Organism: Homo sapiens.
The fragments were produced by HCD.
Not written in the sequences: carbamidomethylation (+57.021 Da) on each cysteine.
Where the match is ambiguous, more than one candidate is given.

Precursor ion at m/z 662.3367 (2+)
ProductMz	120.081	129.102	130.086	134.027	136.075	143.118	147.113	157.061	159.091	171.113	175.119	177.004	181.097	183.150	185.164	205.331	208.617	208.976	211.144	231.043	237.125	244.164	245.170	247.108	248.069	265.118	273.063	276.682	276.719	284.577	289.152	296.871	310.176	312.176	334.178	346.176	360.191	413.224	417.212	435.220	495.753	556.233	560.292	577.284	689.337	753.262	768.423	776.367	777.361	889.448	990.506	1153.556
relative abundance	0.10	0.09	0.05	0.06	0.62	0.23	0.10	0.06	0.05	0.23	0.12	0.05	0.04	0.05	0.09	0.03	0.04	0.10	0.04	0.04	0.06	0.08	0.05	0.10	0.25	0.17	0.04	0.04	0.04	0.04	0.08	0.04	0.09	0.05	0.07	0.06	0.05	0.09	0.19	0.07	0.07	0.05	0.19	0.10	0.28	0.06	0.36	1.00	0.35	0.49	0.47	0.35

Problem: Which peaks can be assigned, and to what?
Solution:
175.119	y1 +R
312.176	y2 +H
413.224	y3 +T
560.292	y4 +F
689.337	y5 +E
776.367	y6 +S
889.448	y7 +L
990.506	y8 +T
495.753	y8(2+)
1153.556	y9 +Y
577.284	y9(2+)
171.113	b2 +AV
334.178	b3 +Y
435.220	b4 +T
417.212	b4-18
143.118	a2
237.125	internal-YT-28
247.108	internal-YT-18
265.118	internal-YT
120.081	imm(F)
136.075	imm(Y)

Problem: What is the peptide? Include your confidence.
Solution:
1. AVYTLSEFTHR: 99%

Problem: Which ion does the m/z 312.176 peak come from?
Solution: At m/z 312.176: y2, corresponding to the last 2 residues (HR), charge 1+.

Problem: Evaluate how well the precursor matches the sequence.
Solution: The calculated m/z comes out at 662.3382, for an error of -2.3 ppm.